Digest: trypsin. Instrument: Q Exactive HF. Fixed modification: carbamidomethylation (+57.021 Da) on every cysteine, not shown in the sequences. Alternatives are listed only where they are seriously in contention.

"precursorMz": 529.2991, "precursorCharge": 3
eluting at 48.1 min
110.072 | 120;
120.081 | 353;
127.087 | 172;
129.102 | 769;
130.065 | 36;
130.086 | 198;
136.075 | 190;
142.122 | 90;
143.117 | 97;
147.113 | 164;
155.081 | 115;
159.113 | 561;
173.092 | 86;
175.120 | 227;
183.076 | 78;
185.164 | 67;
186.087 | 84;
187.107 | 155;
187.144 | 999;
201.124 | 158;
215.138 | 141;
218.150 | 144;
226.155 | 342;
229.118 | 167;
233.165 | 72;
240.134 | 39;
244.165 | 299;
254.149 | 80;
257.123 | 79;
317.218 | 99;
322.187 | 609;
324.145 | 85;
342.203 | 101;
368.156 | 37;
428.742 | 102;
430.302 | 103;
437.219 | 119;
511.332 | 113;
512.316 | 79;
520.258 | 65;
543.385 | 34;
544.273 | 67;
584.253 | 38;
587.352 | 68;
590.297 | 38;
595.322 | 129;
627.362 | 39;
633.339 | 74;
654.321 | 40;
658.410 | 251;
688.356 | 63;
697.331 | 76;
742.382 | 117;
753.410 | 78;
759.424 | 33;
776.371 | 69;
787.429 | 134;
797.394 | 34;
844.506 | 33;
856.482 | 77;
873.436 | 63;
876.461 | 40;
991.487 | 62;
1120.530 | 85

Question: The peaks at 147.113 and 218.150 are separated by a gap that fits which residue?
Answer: Difference 71.037, in line with alanine (A) (residue mass 71.037).

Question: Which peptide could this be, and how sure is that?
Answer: EAGQKVESVDLLVAK
Chance of being right: 0.99
Other candidates: none close

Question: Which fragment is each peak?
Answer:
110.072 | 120 unknown;
120.081 | 353 unknown;
127.087 | 172 unknown;
129.102 | 769 y1-H2O;
130.065 | 36 unknown;
130.086 | 198 y1-NH3;
136.075 | 190 unknown;
142.122 | 90 unknown;
143.117 | 97 unknown;
147.113 | 164 y1;
155.081 | 115 unknown;
159.113 | 561 y3++;
173.092 | 86 a2;
175.120 | 227 unknown;
183.076 | 78 b2-H2O;
185.164 | 67 unknown;
186.087 | 84 unknown;
187.107 | 155 unknown;
187.144 | 999 unknown;
201.124 | 158 y2-NH3;
215.138 | 141 unknown;
218.150 | 144 y2;
226.155 | 342 unknown;
229.118 | 167 unknown;
233.165 | 72 unknown;
240.134 | 39 unknown;
244.165 | 299 unknown;
254.149 | 80 unknown;
257.123 | 79 int. AGQ;
317.218 | 99 y3;
322.187 | 609 unknown;
324.145 | 85 unknown;
342.203 | 101 int. DLL;
368.156 | 37 b4-H2O;
428.742 | 102 unknown;
430.302 | 103 y4;
437.219 | 119 unknown;
511.332 | 113 unknown;
512.316 | 79 unknown;
520.258 | 65 unknown;
543.385 | 34 y5;
544.273 | 67 unknown;
584.253 | 38 unknown;
587.352 | 68 unknown;
590.297 | 38 unknown;
595.322 | 129 b6-H2O;
627.362 | 39 unknown;
633.339 | 74 unknown;
654.321 | 40 unknown;
658.410 | 251 y6;
688.356 | 63 unknown;
697.331 | 76 unknown;
742.382 | 117 unknown;
753.410 | 78 unknown;
759.424 | 33 unknown;
776.371 | 69 unknown;
787.429 | 134 unknown;
797.394 | 34 unknown;
844.506 | 33 y8;
856.482 | 77 unknown;
873.436 | 63 unknown;
876.461 | 40 unknown;
991.487 | 62 unknown;
1120.530 | 85 unknown

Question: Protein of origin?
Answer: Electron transfer flavoprotein subunit beta (DPMN_075817, A0A9D3YIV6), residues 234 to 248.

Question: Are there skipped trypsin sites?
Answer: No cut occurred after K5, so the count is 1.